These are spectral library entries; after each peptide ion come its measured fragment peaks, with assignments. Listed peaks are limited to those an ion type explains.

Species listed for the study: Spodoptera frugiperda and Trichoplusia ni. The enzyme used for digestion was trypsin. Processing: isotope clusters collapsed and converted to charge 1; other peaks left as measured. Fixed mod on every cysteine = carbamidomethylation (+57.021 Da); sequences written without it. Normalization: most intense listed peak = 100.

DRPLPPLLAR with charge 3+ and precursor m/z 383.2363
112.09 2 imm(R-NH3)
157.11 1 y(1)-H2O
157.13 2 LA-CO internal
158.09 6 y(1)-NH3
175.12 29 y(1)
183.15 12 PL-CO internal
185.13 3 LA internal
199.18 5 LL-CO internal
211.14 11 PL internal
227.18 2 LL internal
229.13 6 y(2)-NH3
246.16 7 y(2)
255.11 10 b(2)-NH3
272.14 11 b(2)
324.23 4 PLL internal
342.21 5 y(3)-NH3
351.18 2 b(3)-H2O
359.24 25 y(3)
367.24 7 RPL internal
369.19 7 b(3)
454.28 38 a(4)
472.32 18 y(4)
482.27 100 b(4)
551.33 7 a(5)
552.35 4 y(5)-NH3
569.38 67 y(5)
579.32 16 b(5)
666.43 6 y(6)
Assignment confidence: confident